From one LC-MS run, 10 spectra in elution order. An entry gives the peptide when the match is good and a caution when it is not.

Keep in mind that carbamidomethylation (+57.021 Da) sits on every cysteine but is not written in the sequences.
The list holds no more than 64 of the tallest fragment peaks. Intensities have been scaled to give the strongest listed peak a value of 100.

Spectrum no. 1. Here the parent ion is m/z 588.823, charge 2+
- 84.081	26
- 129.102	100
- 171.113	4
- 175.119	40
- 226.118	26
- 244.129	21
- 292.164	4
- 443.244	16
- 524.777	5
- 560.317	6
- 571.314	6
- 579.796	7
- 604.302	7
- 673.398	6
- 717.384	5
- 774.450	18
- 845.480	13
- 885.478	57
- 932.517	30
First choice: DKSATLNATVR with an M+1 precursor [firm, 99%]
Formula: C48H86N16O18
Explained intensity: 47%
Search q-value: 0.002
Protein match: 23S rRNA (guanosine-2'-O-)-methyltransferase RlmB (rlmB, Q9HUM8)
Observed mass: 1175.631 Da (M+1 peak)
Explained peaks:
84.08	imm(K-NH3)
175.12	y_1
226.12	b_2-H2O
244.13	b_2
560.32	y_5
673.40	y_6
774.45	y_7
845.48	y_8
932.52	y_9

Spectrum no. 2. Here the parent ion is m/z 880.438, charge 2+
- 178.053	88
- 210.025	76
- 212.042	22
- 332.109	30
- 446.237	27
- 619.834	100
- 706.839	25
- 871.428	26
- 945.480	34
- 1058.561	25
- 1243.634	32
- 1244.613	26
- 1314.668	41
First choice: DDTIAGQLGKNEAPSSR with an M+1 precursor [good, 90%]
Formula: C71H119N23O29
Explained intensity: 39%
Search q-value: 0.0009
Protein match: Putative 2C-like protein phosphatase (PA4673.14, C6JW52)
Observed mass: 1758.861 Da (M+1 peak)
Explained peaks:
332.11	b_3
446.24	y_4
871.43	b_9
945.48	y_9
1058.56	y_10
1243.63	y_12
1314.67	y_13

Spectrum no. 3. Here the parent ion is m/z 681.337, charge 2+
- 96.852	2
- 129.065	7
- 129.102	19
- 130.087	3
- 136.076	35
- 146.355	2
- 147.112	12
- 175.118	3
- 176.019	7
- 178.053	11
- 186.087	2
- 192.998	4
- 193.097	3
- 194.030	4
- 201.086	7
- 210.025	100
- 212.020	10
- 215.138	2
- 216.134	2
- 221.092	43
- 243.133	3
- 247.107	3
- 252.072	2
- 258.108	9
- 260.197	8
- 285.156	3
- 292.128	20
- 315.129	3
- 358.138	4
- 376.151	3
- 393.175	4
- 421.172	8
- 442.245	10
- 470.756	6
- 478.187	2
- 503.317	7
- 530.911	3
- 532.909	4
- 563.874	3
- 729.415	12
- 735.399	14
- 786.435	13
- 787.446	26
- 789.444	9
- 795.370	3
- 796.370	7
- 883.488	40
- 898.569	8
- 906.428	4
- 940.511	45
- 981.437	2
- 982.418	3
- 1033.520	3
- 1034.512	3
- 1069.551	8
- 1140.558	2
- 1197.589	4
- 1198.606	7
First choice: YGAEGPGPEGSVLK with an M+1 precursor [good, 90%]
Formula: C60H93N15O21
Explained intensity: 54%
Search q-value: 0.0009
Protein match: PhnB-like domain-containing protein (PA1358, Q9I3Y6)
Observed mass: 1360.659 Da (M+1 peak)
Explained peaks:
129.07	int(GA)
129.10	y_1-H2O
130.09	y_1-NH3
136.08	imm(Y)
147.11	y_1
193.10	a_2
201.09	int(AE)
221.09	b_2
258.11	int(GAE)
260.20	y_2
292.13	b_3
315.13	int(GAEG)
393.18	a_4
421.17	b_4
442.25	y_9++
470.76	y_10++
478.19	b_5
503.32	y_5
729.42	y_7
786.44	y_8
883.49	y_9
940.51	y_10
1069.55	y_11

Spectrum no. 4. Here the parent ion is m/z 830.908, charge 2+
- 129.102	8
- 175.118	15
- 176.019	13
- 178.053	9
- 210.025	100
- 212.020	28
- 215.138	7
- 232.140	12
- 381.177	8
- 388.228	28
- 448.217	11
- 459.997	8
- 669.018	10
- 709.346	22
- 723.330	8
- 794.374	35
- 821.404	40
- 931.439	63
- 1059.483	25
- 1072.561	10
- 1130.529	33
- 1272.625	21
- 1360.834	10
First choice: ELSSLAQHAQFSEGR with an M+1 precursor [firm, 99%]
Formula: C70H110N22O25
Explained intensity: 52%
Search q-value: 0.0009
Protein match: Nudix hydrolase domain-containing protein (PA5176, Q9HU13)
Observed mass: 1659.801 Da (M+1 peak)
Explained peaks:
175.12	y_1
215.14	a_2
232.14	y_2
448.22	y_4
709.35	y_13++
723.33	y_6
794.37	y_7
821.40	prec-H2O++
931.44	y_8
1059.48	y_9
1130.53	y_10

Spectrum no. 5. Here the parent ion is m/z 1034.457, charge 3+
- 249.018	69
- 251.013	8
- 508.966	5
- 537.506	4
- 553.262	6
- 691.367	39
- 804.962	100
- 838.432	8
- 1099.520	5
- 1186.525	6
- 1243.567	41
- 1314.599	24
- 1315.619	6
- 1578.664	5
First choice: DGN(+0.98)IGIKDEDGMNCGPIAGSCTFPTTGTSK [speculative, 30%]; else DGNIGIKDEDGMN(+0.98)CGPIAGSCTFPTTGTSK [speculative, 20%]; else DGNIGIKDEDGMNCGPIAGSCTFPTTGTSK with an M+1 precursor [speculative, 10%]
Observed mass: 3100.349 Da
Explained peaks under the best match:
553.26	b_6-H2O
691.37	y_7
838.43	y_8
1099.52	y_10
1186.53	y_11
1243.57	y_12
1314.60	y_13

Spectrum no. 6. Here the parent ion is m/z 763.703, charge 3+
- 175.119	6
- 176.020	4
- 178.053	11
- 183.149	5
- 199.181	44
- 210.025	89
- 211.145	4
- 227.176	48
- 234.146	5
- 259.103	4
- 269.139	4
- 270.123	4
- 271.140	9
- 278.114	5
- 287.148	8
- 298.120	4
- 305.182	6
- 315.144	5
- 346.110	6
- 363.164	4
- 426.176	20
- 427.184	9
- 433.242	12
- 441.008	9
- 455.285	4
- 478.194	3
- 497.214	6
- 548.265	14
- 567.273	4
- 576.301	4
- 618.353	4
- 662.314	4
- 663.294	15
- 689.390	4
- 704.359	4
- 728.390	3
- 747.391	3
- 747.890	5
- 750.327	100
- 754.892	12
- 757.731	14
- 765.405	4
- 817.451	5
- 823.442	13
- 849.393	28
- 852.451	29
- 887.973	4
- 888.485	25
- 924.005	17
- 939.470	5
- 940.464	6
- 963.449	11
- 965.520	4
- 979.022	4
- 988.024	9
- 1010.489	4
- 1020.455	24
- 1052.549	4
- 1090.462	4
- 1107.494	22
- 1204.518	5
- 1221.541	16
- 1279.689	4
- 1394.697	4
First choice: LLLDYAQAYNSGNVTDDQASK with an M+3 precursor [good, 90%]; else LLLDYAQAYN(+0.98)SGNVTDDQASK with an M+2 precursor [speculative, 5%]
Formula: C98H152N26O37
Explained intensity: 26%
Protein match: Transcriptional regulator (DY940_02705, A0ABD7K9T0)
Observed mass: 2288.087 Da (M+3 peak)
Explained peaks under the best match:
199.18	a_2
227.18	b_2
234.15	y_2
259.10	int(NSG)
271.14	int(AQA)
305.18	y_3
433.24	y_4
455.29	b_4
478.19	int(DYAQ)
548.27	y_5
618.35	b_5
663.29	y_6
689.39	b_6
817.45	b_7
888.49	b_8

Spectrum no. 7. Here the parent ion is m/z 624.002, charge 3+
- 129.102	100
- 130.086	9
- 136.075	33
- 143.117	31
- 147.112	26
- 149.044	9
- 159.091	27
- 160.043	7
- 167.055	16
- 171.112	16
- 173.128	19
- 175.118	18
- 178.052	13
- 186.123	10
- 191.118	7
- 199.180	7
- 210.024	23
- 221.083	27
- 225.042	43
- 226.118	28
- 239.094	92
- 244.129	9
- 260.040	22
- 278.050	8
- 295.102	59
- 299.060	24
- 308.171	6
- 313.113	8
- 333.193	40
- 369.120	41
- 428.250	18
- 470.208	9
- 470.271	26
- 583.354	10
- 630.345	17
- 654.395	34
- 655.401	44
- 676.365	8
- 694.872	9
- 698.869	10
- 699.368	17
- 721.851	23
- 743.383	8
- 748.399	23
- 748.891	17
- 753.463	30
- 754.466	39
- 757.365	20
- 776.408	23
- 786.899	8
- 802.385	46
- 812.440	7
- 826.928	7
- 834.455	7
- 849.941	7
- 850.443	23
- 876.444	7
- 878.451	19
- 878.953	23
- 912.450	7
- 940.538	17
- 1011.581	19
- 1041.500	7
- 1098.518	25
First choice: AVKELAAEAGKPAWDWK [fair, 80%]
Observed mass: 1868.984 Da
Explained peaks:
129.10	y_1-H2O
130.09	y_1-NH3
143.12	a_2
147.11	y_1
159.09	imm(W)
171.11	b_2
333.19	y_2
428.25	b_4
802.39	y_6
812.44	b_8
850.44	y_15++
1041.50	y_9-NH3

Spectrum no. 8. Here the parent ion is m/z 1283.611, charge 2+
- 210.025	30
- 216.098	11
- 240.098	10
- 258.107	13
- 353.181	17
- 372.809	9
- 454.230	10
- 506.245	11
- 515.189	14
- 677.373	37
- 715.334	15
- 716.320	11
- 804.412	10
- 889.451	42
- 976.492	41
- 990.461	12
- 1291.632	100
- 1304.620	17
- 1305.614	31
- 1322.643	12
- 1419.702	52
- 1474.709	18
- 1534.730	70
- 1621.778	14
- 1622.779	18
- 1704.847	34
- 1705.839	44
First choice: SQPAACDTLFGLWQGEGQLTEEK with an M+1 precursor [good, 90%]
Formula: C111H169N29O39S
Explained intensity: 20%
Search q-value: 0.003
Protein match: Probable soluble lytic transglycosylase (PA3020, Q9HZI6)
Observed mass: 2565.207 Da (M+1 peak)
Explained peaks:
216.10	b_2
506.25	y_4
804.41	y_7
990.46	y_9
1304.62	y_11
1305.61	y_11 iso1
1474.71	y_13
1621.78	y_14
1622.78	y_14 iso1

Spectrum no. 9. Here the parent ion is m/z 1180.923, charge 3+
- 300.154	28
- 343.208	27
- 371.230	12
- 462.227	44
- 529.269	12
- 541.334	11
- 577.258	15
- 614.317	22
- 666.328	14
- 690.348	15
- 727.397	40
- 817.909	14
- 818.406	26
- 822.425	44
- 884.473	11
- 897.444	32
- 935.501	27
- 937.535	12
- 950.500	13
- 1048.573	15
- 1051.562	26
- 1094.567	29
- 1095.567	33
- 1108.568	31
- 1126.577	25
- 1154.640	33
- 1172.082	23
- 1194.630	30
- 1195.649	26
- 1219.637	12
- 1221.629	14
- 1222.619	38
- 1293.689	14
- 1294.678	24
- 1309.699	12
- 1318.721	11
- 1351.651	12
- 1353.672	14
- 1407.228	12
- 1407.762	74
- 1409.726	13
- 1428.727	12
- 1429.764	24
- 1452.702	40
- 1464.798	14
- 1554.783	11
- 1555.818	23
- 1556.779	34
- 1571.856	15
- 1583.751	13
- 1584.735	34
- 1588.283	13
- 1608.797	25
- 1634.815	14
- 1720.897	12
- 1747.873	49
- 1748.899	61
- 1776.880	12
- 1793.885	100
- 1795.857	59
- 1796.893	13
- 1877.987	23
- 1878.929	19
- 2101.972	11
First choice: AIKDIKEQEVYMGEIPLMTENGTFIIN(+0.98)GTER [good, 90%]
Formula: C155H250N38O52S2
Explained intensity: 39%
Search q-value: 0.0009
Protein match: DNA-directed RNA polymerase subunit beta (rpoB, Q51561)
Observed mass: 3539.747 Da
Explained peaks:
300.15	int(GEI)
371.23	int(IKE)
462.23	y_4
541.33	b_5
577.26	y_5
690.35	y_6
817.91	b_14++
818.41	b_14++ iso1
897.44	y_16++
950.50	y_8
1051.56	y_9
1095.57	b_19++
1108.57	y_10
1154.64	b_10
1222.62	y_11
1351.65	y_12
1452.70	y_13
1583.75	y_14
1634.82	b_14
1747.87	b_15
1776.88	y_16-NH3
1793.89	y_16

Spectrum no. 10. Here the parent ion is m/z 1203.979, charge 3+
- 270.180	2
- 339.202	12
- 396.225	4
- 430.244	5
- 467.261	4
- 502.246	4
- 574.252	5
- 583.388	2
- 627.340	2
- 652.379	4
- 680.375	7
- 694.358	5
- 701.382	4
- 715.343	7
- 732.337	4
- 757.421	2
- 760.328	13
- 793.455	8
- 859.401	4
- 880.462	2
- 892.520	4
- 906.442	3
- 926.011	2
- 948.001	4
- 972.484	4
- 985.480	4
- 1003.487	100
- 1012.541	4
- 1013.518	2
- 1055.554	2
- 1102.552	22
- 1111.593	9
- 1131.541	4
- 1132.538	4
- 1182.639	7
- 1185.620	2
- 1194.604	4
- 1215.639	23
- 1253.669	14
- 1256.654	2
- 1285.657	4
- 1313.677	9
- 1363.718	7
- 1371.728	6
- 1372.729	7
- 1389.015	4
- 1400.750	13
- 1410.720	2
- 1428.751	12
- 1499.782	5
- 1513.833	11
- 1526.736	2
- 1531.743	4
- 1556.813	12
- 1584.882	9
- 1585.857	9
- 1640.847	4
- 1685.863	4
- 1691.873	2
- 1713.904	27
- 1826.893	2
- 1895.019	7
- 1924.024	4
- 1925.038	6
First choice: KILEVGEENVAAFIAEPIQGAGGVIVPPDTYWPK with an M+2 precursor [firm, 98%]
Formula: C168H259N39O49
Explained intensity: 76%
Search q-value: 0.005
Protein match: Putrescine--pyruvate aminotransferase (spuC, Q9I6J2)
Observed mass: 3608.915 Da (M+2 peak)
Explained peaks:
270.18	int(GVI)
339.20	int(PIQ)
396.23	int(PIQG)
430.24	y_3
467.26	int(PIQGA)
502.25	y_8++
574.25	int(PPDTY)
583.39	b_5
627.34	b_12++
694.36	y_5
757.42	b_14++
760.33	int(PPDTYW)
880.46	b_8-H2O
906.44	y_7
948.00	y_18++
985.48	y_8-H2O
1003.49	y_8
1012.54	b_9
1102.55	y_9
1111.59	b_10
1182.64	b_11
1215.64	y_10
1253.67	b_12
1371.73	y_12
1372.73	y_12 iso1
1400.75	b_13
1410.72	y_13-H2O
1428.75	y_13
1499.78	y_14
1513.83	b_14
1556.81	y_15
1584.88	b_15
1713.90	b_16
1895.02	y_18
1924.02	b_18
1925.04	b_18 iso1

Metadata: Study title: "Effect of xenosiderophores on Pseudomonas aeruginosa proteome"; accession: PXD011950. Species: Pseudomonas aeruginosa PAO1. The study asks how Pseudomonas aeruginosa changes its proteome when it senses siderophores made by other microbes (xenosiderophores). PAO1 was grown under iron starvation with or without different xenosiderophores, and cell lysates were analysed by shotgun proteomics in biological triplicates. Proteins were subjected to digestion with trypsin. MS instrument: Q Exactive.